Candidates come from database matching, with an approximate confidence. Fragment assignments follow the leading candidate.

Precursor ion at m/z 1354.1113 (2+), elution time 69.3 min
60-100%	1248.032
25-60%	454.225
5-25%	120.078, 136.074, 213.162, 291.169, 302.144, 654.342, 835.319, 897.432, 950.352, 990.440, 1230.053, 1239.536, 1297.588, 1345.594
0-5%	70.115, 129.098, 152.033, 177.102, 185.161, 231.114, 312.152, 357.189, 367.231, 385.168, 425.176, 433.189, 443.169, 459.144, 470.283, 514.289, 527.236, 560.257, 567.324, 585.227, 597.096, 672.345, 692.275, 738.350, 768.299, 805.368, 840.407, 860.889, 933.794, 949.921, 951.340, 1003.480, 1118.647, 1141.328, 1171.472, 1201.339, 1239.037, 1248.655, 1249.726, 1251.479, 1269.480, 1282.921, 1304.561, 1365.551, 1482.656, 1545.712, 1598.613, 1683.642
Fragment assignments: imm F (120.08), imm Y (136.07), b2 (213.16), y3 (291.17), b4 (367.23), int(PGFM) (433.19), y4 (454.23), y5 (567.32), y6 (654.34), b7 (805.37), y8 (840.41), y9 (897.43), b9 (990.44), y25-H2O++ (1239.04), y25-NH3++ (1239.54), y25++ (1248.03), y14 (1297.59), y26++ (1304.56), precursor-NH3++ (1345.59), y16 (1545.71)
What it could be:
#1 VIPGFMC[+57.0215]QGGDFTAGNGTGGESIYGSK: 99%
Elemental formula: C116H175N31O40S2 | Monoisotopic mass: 2706.2054 Da | Precursor error: +1.0 ppm | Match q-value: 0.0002 | Source protein: Peptidyl-prolyl cis-trans isomerase (L484_024957, W9QSX5) | Observed mass: 2706.208 Da | Order not shown by the fragments: P3-G4, F5-C7, Q8-G9, G10-D11, F12-T13, A14-T18, G20-E21, G25-K27

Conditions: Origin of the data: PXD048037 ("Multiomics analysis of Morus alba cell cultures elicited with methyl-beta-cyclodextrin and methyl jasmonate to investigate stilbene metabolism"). This sample is of Morus alba origin. Experimental condition: material: suspension culture cells; extract: total protein, phenol extraction, tryptic digest; treatment: control (unelicited); time: 24 h. Protein digestion was performed with trypsin. Precursors were fragmented using CID; instrument: 6550 iFunnel Q-TOF LC/MS.